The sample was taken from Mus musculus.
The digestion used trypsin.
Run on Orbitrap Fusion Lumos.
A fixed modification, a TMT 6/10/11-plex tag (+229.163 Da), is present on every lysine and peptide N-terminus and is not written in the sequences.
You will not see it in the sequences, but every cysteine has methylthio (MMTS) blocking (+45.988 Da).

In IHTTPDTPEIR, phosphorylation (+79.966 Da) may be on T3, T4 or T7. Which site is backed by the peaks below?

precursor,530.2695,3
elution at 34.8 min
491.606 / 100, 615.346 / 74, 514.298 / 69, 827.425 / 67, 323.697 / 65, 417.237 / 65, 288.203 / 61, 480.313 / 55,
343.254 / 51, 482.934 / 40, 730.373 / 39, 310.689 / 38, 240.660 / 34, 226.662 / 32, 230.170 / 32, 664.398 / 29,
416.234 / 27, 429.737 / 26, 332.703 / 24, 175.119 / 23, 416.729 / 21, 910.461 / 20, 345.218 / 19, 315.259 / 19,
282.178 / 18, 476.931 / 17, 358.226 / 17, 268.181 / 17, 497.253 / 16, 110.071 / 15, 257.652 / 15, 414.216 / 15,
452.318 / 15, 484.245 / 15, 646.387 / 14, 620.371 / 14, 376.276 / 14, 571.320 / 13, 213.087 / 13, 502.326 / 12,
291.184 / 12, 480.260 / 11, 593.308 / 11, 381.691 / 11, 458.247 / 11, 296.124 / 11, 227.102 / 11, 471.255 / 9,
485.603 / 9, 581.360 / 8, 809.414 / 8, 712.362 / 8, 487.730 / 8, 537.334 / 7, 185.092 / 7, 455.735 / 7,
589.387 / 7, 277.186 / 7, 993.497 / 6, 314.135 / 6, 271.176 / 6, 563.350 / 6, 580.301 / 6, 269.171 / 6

Assigned site T4: IHTT[Phospho]PDTPEIR. Looking at b3^2+ at 291.184 and b3 at 581.360, the match is with T4, not with T3. The fragment evidence, y5 at 615.346, y6 at 730.373 and y7 at 827.425, agrees with T4 but not with T7.

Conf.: 0.99
Labelled peaks:
110.071	imm. H
175.119	y1
185.092	internal PD-CO
213.087	internal PD
227.102	internal PE
230.170	cleaved tag
240.660	b2^2+
257.652	y4^2+
271.176	y2-NH3
282.178	b3-H2O^2+
288.203	y2
291.184	b3^2+
296.124	internal PDT-H2O
314.135	internal PDT
315.259	a1
332.703	b4-H3PO4^2+
343.254	b1
381.691	b4^2+
414.216	y7^2+
452.318	a2
455.735	y8-H3PO4^2+
480.313	b2
487.730	b6^2+
514.298	y4
563.350	b3-H2O
581.360	b3
615.346	y5
664.398	b4-H3PO4
712.362	y6-H2O
730.373	y6
809.414	y7-H2O
827.425	y7
910.461	y8-H3PO4